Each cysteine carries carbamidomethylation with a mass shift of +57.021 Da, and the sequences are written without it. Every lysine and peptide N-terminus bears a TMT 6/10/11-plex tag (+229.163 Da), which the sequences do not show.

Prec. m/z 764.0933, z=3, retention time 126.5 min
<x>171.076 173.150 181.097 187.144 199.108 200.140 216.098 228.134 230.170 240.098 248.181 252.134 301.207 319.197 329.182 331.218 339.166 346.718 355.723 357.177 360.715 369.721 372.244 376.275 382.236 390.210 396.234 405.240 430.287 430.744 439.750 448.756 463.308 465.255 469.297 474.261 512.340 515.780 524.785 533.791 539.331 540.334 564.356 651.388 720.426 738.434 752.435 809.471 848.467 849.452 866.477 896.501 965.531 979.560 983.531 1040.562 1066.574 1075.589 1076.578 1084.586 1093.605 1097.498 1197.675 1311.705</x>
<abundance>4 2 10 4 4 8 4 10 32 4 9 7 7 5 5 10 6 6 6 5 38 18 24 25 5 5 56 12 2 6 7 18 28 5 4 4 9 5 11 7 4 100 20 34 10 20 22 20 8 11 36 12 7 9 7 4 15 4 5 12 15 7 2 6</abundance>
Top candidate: AAPAPTASSTININTSTSK (prob. 99%)
Monoisotopic mass: 2289.2582 Da
Mass error: -0.0 ppm
Bonds covered: 17 of 18
Protein match: CDK2-associated and cullin domain-containing protein 1 (CACUL1, Q86Y37)
Position in protein: 103-121
Organism: Homo sapiens
Labelled peaks:
181.10  int PT-H2O
199.11  int PT
200.14  int IN-CO
216.10  int NT
228.13  int IN
230.17  tag ion
301.21  b1
329.18  int TIN
357.18  int PTAS
372.24  b2
376.28  y1
463.31  y2
469.30  b3
512.34  a4
540.33  b4
564.36  y3
651.39  y4
720.43  b6-H2O
738.43  b6
752.44  y5
809.47  b7
848.47  y6-H2O
849.45  y6-NH3
866.48  y6
896.50  b8
965.53  b9-H2O
979.56  y7
983.53  b9
1066.57  b10-H2O
1075.59  y8-H2O
1076.58  y8-NH3
1084.59  b10
1093.61  y8
1197.68  b11
1311.71  b12

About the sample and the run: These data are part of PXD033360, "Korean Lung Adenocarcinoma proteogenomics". The sample comes from Homo sapiens. Recorded for this sample: material: lung tissue; clinical group: never-smoker lung adenocarcinoma without EGFR or ALK alteration; extract: tryptic peptides, high-pH reversed-phase fraction, global proteome; fraction: 22. The digest was prepared with trypsin. For these measurements the instrument was Q Exactive and fragmentation was done by HCD.